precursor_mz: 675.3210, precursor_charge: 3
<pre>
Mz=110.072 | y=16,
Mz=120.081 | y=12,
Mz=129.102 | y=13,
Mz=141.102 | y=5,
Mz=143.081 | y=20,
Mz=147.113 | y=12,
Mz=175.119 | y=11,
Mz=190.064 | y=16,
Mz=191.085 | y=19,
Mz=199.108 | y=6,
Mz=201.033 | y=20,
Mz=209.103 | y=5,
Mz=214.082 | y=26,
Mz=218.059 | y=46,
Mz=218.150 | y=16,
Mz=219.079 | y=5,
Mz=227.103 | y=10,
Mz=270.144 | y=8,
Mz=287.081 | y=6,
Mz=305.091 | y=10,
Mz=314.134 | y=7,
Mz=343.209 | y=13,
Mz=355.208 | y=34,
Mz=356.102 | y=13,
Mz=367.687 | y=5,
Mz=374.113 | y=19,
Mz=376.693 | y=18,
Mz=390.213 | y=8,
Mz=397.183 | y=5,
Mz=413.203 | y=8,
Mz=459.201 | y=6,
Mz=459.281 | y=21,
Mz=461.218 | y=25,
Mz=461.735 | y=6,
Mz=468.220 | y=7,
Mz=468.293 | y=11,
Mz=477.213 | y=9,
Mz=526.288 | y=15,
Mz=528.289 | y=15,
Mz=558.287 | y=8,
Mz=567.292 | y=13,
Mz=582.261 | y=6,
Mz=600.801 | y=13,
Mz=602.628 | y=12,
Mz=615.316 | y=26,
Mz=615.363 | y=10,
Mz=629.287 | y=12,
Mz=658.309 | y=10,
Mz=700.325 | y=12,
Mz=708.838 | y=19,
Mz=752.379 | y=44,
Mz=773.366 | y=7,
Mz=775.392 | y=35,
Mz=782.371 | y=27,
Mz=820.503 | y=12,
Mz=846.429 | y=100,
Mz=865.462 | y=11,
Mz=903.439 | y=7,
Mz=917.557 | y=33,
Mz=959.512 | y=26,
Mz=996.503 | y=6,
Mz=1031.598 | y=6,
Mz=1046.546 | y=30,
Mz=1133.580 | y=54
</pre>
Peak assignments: 175.119: y1 +R | 343.209: y3 +PA | 528.289: y5 +GQ | 615.316: y6 +S | 752.379: y7 +H | 376.693: y7^2+ | 865.462: y8 +I | 996.503: y9 +M | 600.801: y11^2+ +GF | 658.309: y12^2+ +D | 708.838: y13^2+ +T | 782.371: y14^2+ +F | 903.439: y15^2+ +K[GG] | 602.628: y15^3+ | 219.079: b2 +SM | 461.218: b3 +K[GG] | 367.687: y7-H2O^2+ | 700.325: y13-NH3^2+ | 773.366: y14-H2O^2+ | 191.085: a2 | 110.072: imm. H | 120.081: imm. F
Sequences that fit:
1) SMK[GG]FTDGFMIHSGQPAR (confidence 0.99)
Elemental formula: C87H134N26O26S2
Matched intensity: 31%
Backbone bonds with an ion: 12 of 16
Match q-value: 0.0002
Observed mass: 2022.941 Da
Another precursor seems to contribute: GC[Carbamidomethyl]SSIAC[Carbamidomethyl]FLHAK, 2+, precursor 675.82. Ions: 147.113: y1 | 218.059: b2 | 218.150: y2 | 305.091: b3 | 355.208: y3 | 468.293: y4 | 615.363: y5 | 775.392: y6 | 846.429: y7 | 959.512: y8 | 1046.546: y9 | 1133.580: y10

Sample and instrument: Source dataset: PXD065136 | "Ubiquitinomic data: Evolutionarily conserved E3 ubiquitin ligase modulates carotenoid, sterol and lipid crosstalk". The sample comes from Phaffia rhodozyma. The sample was digested using trypsin. Fragmentation was carried out by HCD, with Q Exactive HF-X as the instrument.